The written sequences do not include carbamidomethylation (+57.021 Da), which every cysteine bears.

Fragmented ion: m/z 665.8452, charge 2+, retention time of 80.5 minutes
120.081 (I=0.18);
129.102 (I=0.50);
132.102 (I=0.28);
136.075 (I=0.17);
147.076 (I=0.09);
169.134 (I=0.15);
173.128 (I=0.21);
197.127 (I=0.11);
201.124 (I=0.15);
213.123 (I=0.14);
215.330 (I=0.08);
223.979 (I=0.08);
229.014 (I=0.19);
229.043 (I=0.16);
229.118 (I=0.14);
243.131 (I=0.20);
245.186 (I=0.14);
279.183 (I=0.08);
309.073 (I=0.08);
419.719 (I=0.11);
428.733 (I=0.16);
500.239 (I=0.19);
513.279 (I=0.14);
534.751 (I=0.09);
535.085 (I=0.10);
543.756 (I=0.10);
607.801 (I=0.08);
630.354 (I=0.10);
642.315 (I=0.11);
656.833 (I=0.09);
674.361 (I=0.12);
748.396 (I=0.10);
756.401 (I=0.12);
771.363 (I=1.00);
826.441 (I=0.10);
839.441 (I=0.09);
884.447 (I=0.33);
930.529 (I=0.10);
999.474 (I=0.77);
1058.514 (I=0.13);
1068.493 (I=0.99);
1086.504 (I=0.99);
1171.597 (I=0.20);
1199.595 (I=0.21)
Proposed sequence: AIRGDEELDSLI
ID confidence: 0.99
Mods: none
Molecular formula: C56H95N15O22
Mass error: -1.3 ppm
Cleavages seen: 7 of 11
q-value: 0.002
Precursor neutral mass: 1329.676 Da
Termini: one end was not made by the enzyme
Ion assignments: {"132.10": "y1", "173.13": "internal-SL-CO", "201.12": "internal-SL", "229.12": "internal-LD", "245.19": "y2", "500.24": "b9²⁺", "513.28": "b5", "534.75": "b10-H2O²⁺", "543.76": "b10²⁺", "642.32": "b6", "771.36": "b7", "884.45": "b8", "999.47": "b9", "1058.51": "a10", "1068.49": "b10-H2O", "1086.50": "b10", "1171.60": "a11", "1199.60": "b11"}

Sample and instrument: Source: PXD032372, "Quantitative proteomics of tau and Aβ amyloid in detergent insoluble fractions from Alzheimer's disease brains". The material is from Homo sapiens. Experimental condition: material: frontal cortex; clinical group: Alzheimer's disease. Proteolysis was carried out with Lys-N. Fragmentation by HCD; spectra measured on Orbitrap Eclipse.